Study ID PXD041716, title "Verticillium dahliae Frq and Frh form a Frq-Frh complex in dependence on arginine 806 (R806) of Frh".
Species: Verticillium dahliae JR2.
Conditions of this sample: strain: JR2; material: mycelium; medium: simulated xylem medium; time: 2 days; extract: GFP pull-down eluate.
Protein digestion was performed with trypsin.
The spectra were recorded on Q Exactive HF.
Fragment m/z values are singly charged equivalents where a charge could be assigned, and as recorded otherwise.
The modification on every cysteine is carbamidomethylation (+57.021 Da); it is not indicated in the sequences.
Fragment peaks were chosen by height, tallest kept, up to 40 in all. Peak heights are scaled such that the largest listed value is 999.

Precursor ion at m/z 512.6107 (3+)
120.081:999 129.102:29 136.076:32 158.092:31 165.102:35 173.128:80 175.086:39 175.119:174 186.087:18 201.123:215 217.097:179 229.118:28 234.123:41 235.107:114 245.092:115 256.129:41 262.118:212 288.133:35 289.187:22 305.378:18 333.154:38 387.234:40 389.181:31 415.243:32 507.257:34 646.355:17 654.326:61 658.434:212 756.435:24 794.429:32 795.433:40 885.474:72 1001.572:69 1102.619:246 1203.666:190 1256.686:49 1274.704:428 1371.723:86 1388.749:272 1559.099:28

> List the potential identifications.
FNATTVEDLITRR
Est. probability: 99%

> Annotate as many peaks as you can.
120.081,imm F
158.092,y1-NH3
173.128,int. TV-CO
175.119,y1
186.087,int. NA
201.123,int. TV
229.118,int. VE
234.123,a2
245.092,b2-NH3
262.118,b2
333.154,b3
387.234,y6++
415.243,y3-NH3
658.434,y5
756.435,y6-NH3
885.474,y7-NH3
1001.572,y8
1102.619,y9
1203.666,y10
1256.686,y11-H2O
1274.704,y11
1371.723,y12-NH3
1388.749,y12

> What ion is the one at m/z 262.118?
The signal at m/z 262.118 corresponds to b2, namely the first 2 residues (FN), charge 1+.

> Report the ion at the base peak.
Ion: imm F. m/z: 120.081. Corresponds to the immonium ion of phenylalanine.

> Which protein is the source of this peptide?
Thiamine thiazole synthase (thi4, U6EAH4), residues 169 to 181.